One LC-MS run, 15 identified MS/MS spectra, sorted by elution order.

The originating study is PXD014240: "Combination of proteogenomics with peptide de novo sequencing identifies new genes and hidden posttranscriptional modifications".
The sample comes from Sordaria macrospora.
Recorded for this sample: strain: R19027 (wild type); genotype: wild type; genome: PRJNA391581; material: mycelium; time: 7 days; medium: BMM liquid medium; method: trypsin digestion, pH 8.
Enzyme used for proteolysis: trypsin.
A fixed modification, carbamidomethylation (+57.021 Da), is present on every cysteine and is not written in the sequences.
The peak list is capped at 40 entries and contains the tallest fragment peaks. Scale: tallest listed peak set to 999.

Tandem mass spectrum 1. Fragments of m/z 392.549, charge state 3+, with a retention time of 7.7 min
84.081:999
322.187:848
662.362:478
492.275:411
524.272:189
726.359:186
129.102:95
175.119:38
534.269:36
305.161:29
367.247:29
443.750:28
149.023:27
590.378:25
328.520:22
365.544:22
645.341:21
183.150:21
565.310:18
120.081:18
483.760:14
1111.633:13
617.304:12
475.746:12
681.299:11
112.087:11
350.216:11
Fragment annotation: 84.081 K-17 immonium, 112.087 R-17 immonium, 120.081 F immonium, 175.119 y1, 305.161 y2-17, 322.187 y2, 367.247 int(PLR), 443.750 y7-64^2, 475.746 y7^2, 492.275 y8-64^2, 524.272 y8^2, 534.269 y4, 617.304 y5-64, 681.299 y5, 726.359 int(PLRM[Oxidation]PD)
Suggested sequence: KPLRM[Oxidation]PDFR 99%

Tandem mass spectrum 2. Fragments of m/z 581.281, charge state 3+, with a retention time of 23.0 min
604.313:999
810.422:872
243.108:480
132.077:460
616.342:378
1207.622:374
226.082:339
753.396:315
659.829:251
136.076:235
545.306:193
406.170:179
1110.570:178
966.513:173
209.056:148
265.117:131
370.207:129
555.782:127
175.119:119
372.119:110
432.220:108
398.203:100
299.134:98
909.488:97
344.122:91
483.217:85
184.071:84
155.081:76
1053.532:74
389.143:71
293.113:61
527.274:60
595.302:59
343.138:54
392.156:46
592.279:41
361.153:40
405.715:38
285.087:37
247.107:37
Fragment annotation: 136.076 Y immonium, 155.081 int(PG), 175.119 y1, 226.082 b2-17, 243.108 b2, 265.117 int(YE-28), 293.113 int(YE), 299.134 int(PGSG), 389.143 b3-17, 398.203 int(PGSGV), 405.715 y7^2, 406.170 b3, 432.220 y3, 527.274 y10^2, 545.306 y4, 555.782 y11^2, 595.302 y12-18^2, 604.313 y12^2, 616.342 y5, 659.829 y13-18^2, 753.396 y6, 810.422 y7, 909.488 y8, 966.513 y9, 1053.532 y10, 1110.570 y11, 1207.622 y12
Suggested sequence: NQYEPGSGVGHALQER 99%

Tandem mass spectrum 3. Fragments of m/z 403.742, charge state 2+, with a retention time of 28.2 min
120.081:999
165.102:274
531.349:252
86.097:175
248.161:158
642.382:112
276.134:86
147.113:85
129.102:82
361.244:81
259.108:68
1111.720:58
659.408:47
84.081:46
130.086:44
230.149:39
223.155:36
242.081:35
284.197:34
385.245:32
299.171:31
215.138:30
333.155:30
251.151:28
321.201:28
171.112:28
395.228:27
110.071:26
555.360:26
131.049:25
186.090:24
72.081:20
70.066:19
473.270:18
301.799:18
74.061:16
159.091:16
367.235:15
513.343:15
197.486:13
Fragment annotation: 74.061 T immonium, 84.081 K-17 immonium, 86.097 L/I immonium, 120.081 F immonium, 129.102 y1-18, 130.086 y1-17, 147.113 y1, 171.112 int(GI), 215.138 int(LT), 230.149 y2-18, 248.161 y2, 259.108 b2-17, 276.134 b2, 284.197 int(GIL), 299.171 int(QGI), 321.201 y6-18^2, 333.155 b3, 361.244 y3, 385.245 int(GILT), 395.228 precursor-17^2, 513.343 y5-18, 531.349 y5, 642.382 y6-17, 659.408 y6
Suggested sequence: FQGILTK 99%

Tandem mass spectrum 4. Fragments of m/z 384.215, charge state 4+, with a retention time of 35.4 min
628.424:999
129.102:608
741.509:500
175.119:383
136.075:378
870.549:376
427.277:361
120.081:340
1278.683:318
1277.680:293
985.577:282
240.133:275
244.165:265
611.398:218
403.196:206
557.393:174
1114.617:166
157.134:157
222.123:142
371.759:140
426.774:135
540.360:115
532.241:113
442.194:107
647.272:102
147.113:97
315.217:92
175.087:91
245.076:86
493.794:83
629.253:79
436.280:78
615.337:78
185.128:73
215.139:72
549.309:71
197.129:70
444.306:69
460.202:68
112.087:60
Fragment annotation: 112.087 R-17 immonium, 120.081 b2-18^2, 136.075 Y immonium, 157.134 int(IA-28), 175.119 y1, 185.128 int(IA), 240.133 b2-17, 245.076 int(ED), 403.196 b3-17, 426.774 y7-18^2, 427.277 y3-17, 444.306 y3, 532.241 b4-17, 540.360 y4-17, 557.393 y4, 611.398 y5-17, 628.424 y5, 647.272 b5-17, 741.509 y6, 870.549 y7, 985.577 y8, 1114.617 y9, 1277.680 y10, 1278.683 y10 iso1
Suggested sequence: QKYEDEIALLRR 99%

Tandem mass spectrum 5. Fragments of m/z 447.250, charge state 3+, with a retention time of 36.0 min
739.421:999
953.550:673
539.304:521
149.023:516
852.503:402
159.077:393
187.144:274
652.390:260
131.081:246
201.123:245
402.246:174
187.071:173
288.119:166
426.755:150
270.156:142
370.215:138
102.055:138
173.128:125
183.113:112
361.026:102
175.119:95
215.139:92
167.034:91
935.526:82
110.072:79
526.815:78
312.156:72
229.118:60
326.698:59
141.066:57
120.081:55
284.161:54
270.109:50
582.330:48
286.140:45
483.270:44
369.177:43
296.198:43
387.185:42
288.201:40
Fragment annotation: 102.055 E immonium, 110.072 H immonium, 131.081 a2, 141.066 b2-18, 159.077 b2, 173.128 int(VT-28), 175.119 y1, 183.113 int(VT-18), 187.071 int(GE), 187.144 int(TL-28), 201.123 int(VT), 215.139 int(TL), 229.118 int(EV), 270.109 b3-18, 270.156 y4^2, 286.140 int(GEV), 288.119 b3, 288.201 y2, 326.698 y5^2, 369.177 b4-18, 370.215 y6^2, 387.185 b4, 402.246 y3, 426.755 y7^2, 526.815 y9^2, 539.304 y4, 582.330 y10-18^2, 652.390 y5, 739.421 y6, 852.503 y7, 953.550 y8
Suggested sequence: TGEVTLSIHNLR 99%

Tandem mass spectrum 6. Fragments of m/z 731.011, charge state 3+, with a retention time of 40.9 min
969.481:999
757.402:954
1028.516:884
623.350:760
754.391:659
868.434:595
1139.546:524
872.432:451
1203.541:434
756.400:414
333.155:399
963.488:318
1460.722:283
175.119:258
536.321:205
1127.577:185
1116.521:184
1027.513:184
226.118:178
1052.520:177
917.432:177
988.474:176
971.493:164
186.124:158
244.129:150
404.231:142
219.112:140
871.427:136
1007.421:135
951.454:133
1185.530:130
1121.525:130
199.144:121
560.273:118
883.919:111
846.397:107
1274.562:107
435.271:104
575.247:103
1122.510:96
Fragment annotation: 175.119 y1, 244.129 int(DK), 435.271 y3, 536.321 y4, 575.247 int(PASTM[Oxidation]A), 623.350 y5, 754.391 y6, 846.397 b8, 868.434 y7, 917.432 b9, 969.481 y8, 988.474 b10, 1052.520 y9-64, 1116.521 y9, 1139.546 y10-64, 1185.530 y10-18, 1203.541 y10
Suggested sequence: VDKPASTM[Oxidation]AASM[Oxidation]TNMSTFLR 99%
Another precursor seems to contribute: FANVGVDPVGQEAR, charge 2, m/z 729.87; its peaks: 219.112 b2, 333.155 b3, 756.400 y7, 871.427 y8, 1027.513 y10

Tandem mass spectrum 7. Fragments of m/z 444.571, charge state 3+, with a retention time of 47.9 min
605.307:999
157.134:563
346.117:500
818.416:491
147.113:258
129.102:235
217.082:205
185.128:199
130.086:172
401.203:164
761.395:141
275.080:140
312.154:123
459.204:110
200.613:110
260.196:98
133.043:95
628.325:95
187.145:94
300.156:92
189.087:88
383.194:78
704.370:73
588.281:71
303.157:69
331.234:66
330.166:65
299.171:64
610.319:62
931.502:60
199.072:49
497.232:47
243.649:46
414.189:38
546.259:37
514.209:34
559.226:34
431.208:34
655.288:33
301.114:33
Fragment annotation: 129.102 y1-18, 130.086 y1-17, 133.043 C(cam) immonium, 147.113 y1, 157.134 a2, 185.128 b2, 189.087 int(DT-28), 199.072 int(DT-18), 217.082 int(DT), 260.196 y2, 275.080 int(CN), 299.171 int(NAI), 300.156 b3, 303.157 y5^2, 312.154 int(LDT-18), 330.166 int(LDT), 331.234 y3, 346.117 int(CNA), 383.194 b4-18, 401.203 b4, 459.204 int(CNAI), 588.281 y5-17, 605.307 y5, 610.319 b7-18, 628.325 b7, 704.370 y6, 761.395 y7, 818.416 y8, 931.502 y9
Suggested sequence: ALDTLGGVCNAIK 99%

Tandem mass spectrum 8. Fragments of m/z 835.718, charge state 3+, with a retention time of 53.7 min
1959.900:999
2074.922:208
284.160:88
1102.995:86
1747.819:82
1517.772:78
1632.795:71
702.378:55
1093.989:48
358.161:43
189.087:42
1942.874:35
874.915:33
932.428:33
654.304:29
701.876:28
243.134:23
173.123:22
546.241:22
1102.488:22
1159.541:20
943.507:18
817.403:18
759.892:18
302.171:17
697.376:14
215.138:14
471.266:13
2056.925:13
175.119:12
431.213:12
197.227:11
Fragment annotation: 175.119 y1, 189.087 b2, 215.138 int(IE-28), 243.134 int(IE), 284.160 b3-18, 302.171 b3, 358.161 int(IED), 431.213 b4, 471.266 y5, 546.241 b5, 697.376 y7-17, 701.876 y13^2, 943.507 y9-17, 1102.488 y20^2, 1517.772 y14, 1632.795 y15, 1747.819 y16, 1942.874 y18-17, 1959.900 y18, 2056.925 y19-18, 2074.922 y19
Suggested sequence: TSIEDPDDDDAEEIFVSRPAGAR 90%

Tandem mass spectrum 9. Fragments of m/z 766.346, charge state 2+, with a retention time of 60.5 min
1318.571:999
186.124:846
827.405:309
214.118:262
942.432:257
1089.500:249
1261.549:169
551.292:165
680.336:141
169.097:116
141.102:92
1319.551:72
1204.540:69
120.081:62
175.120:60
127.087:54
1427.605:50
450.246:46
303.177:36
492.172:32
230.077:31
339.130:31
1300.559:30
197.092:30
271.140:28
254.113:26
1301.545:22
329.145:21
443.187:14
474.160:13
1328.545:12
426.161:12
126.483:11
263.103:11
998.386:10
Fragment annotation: 120.081 F immonium, 175.120 y1, 186.124 a2, 197.092 b2-17, 214.118 b2, 230.077 int(GGD), 254.113 b3-17, 263.103 int(DF), 271.140 b3, 303.177 y2, 329.145 int(VGGD), 426.161 b5-17, 443.187 b5, 450.246 y3, 551.292 y4, 680.336 y5, 827.405 y6, 942.432 y7, 1089.500 y8, 1261.549 y10, 1300.559 y11-18, 1301.545 y11-17, 1318.571 y11
Suggested sequence: NVGGDFDFETFQR 99%

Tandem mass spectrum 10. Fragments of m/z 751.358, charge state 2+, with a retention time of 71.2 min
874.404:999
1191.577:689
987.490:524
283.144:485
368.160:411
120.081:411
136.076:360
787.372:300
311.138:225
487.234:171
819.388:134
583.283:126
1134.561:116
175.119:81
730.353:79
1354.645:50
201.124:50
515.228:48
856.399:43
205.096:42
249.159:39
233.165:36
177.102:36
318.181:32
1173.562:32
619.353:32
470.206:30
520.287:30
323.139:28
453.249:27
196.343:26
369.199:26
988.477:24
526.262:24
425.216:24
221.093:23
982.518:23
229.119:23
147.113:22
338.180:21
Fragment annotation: 120.081 F immonium, 136.076 Y immonium, 175.119 y1, 177.102 int(GF-28), 201.124 int(IS), 205.096 int(GF), 221.093 int(YG), 283.144 a2, 311.138 b2, 318.181 int(GFI), 338.180 y2, 368.160 b3, 425.216 y3, 487.234 a4, 515.228 b4, 526.262 y4, 583.283 y5, 730.353 y6, 787.372 y7, 856.399 y8-18, 874.404 y8, 987.490 y9, 1134.561 y10, 1173.562 y11-18, 1191.577 y11, 1354.645 y12
Suggested sequence: FYGFISGFGTSYR 99%

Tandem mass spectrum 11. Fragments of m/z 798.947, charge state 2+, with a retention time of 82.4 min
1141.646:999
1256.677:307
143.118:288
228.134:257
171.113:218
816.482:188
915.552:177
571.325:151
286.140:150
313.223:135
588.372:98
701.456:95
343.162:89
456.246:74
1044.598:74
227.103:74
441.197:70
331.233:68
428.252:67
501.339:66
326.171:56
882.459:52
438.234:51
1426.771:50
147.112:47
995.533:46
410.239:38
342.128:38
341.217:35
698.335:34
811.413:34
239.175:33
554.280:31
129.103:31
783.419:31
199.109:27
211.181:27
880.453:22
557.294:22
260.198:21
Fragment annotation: 129.103 y1-18, 143.118 a2, 147.112 y1, 171.113 b2, 199.109 int(PE-28), 227.103 int(PE), 228.134 b3, 260.198 y2, 286.140 int(GLD), 313.223 y3-18, 326.171 int(LDP), 331.233 y3, 341.217 b4, 342.128 int(DPE), 428.252 a5, 438.234 b5-18, 441.197 int(DPEV), 456.246 b5, 501.339 y5, 554.280 int(PEVDL), 571.325 y11^2, 588.372 y6, 701.456 y7, 816.482 y8, 915.552 y9, 1044.598 y10, 1141.646 y11, 1256.677 y12, 1426.771 y14
Suggested sequence: GIGLDPEVDLSGIALK 99%

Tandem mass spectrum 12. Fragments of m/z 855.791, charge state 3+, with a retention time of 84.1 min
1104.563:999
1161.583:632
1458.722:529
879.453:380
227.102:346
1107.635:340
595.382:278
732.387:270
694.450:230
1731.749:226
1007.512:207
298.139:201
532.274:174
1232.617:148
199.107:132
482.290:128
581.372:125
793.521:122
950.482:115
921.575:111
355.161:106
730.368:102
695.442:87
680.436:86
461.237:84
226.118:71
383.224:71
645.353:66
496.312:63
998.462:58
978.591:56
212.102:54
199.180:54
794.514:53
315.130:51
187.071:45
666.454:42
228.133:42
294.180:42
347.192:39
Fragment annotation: 187.071 int(GE), 199.107 int(PT), 212.102 int(GPG), 226.118 int(AGP), 227.102 int(EP), 228.133 int(VQ), 294.180 b3-18, 298.139 int(PEA), 315.130 int(QGE), 347.192 y3, 355.161 int(PEAG), 461.237 y4, 496.312 b5, 532.274 y5, 595.382 b6, 645.353 y6, 666.454 a7, 694.450 b7, 732.387 y7, 793.521 b8, 879.453 y8, 921.575 b9, 950.482 y9, 978.591 b10, 1007.512 y10, 1104.563 y11, 1107.635 b11, 1161.583 y12, 1232.617 y13, 1458.722 y15
Suggested sequence: LPTLAVVVQGEPEAGPGAFSIANAEK 99%

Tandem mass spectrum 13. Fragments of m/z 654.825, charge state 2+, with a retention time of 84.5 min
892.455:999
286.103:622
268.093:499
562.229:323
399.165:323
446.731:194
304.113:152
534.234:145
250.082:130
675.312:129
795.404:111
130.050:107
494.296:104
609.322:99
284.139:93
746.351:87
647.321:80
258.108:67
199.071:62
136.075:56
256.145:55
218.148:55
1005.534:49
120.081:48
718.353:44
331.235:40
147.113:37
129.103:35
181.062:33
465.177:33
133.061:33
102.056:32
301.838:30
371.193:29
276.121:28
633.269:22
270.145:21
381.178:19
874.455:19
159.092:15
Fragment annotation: 102.056 a1, 129.103 y1-18, 130.050 b1, 136.075 Y immonium, 147.113 y1, 159.092 W immonium, 199.071 b2-18, 218.148 y2, 256.145 int(PW-28), 276.121 a3, 284.139 int(PW), 286.103 b3-18, 304.113 b3, 331.235 y3, 399.165 int(PWD), 446.731 y7^2, 465.177 int(WDY), 494.296 y4, 562.229 int(PWDY), 609.322 y5, 675.312 int(PWDYI), 746.351 int(PWDYIA), 795.404 y6, 874.455 y7-18, 892.455 y7, 1005.534 y8
Suggested sequence: [Acetyl]-SSSLPWDYIAK 99%

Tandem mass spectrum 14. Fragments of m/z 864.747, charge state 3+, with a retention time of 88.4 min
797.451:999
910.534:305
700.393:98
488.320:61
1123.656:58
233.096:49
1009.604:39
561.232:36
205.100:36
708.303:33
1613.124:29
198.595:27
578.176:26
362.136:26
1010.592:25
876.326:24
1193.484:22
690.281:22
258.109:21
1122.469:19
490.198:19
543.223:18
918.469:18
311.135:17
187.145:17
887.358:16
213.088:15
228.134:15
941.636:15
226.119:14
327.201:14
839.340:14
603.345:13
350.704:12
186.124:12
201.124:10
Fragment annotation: 186.124 y3-18^2, 205.100 a2, 213.088 int(PD), 228.134 int(LN), 233.096 b2, 258.109 int(EQ), 327.201 int(LNV), 350.704 y6^2, 362.136 b3, 488.320 y4, 490.198 b4, 543.223 b5-18, 561.232 b5, 603.345 y5, 700.393 y6, 708.303 b6, 797.451 y7, 910.534 y8, 1009.604 y9, 1123.656 y10
Suggested sequence: TMEQAFADDM[Oxidation]EALNVLPPDVITR 99%

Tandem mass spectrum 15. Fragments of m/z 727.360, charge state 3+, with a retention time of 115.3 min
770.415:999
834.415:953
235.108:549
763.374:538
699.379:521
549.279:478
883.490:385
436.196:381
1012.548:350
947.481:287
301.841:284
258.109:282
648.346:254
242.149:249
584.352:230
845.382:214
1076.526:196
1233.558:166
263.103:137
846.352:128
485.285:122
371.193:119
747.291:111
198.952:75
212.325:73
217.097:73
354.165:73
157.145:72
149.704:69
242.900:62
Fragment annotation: 235.108 a2, 242.149 int(LQ), 258.109 int(QE), 263.103 b2, 371.193 int(LQE), 436.196 y3, 549.279 y4, 584.352 y5-64, 648.346 y5, 699.379 y6-64, 747.291 b7-17, 763.374 y6, 770.415 y7-64, 834.415 y7, 845.382 b8-18, 846.352 b8-17, 883.490 y8-64, 947.481 y8, 1076.526 y9, 1233.558 b11
Suggested sequence: DFSNNSVVLQEIADVLNM[Oxidation]R 90%